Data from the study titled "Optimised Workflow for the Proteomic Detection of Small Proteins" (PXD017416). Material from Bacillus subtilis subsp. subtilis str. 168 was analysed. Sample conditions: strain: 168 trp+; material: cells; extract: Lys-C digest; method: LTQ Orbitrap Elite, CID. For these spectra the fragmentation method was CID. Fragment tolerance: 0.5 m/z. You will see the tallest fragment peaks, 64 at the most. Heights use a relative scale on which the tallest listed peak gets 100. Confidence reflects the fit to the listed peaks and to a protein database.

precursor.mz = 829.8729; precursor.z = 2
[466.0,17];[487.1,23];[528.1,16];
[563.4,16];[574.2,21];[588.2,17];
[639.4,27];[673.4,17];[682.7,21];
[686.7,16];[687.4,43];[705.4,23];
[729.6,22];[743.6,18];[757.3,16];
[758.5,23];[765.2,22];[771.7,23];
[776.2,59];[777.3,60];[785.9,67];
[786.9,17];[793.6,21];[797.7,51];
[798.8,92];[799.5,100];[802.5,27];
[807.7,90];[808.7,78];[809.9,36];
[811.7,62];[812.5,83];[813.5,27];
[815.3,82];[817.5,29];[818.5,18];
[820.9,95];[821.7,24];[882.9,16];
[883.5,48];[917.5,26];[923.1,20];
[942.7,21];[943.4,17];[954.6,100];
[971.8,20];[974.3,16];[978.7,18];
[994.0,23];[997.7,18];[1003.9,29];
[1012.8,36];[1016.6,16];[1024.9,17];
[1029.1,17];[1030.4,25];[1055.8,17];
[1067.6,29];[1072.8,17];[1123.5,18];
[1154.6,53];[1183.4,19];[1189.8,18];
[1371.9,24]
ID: (carb)-GMSWSIADEYESLK
ID confidence: long shot, 25%
Alternatives: n/a
Precursor neutral mass: 1657.731 Da
Assigned peaks:
574.2: b5-H2O
639.4: y5
687.4: b6-H2O
705.4: b6
820.9: precursor-H2O^2+
883.5: y7
954.6: y8
1067.6: y9
1154.6: y10
1183.4: b10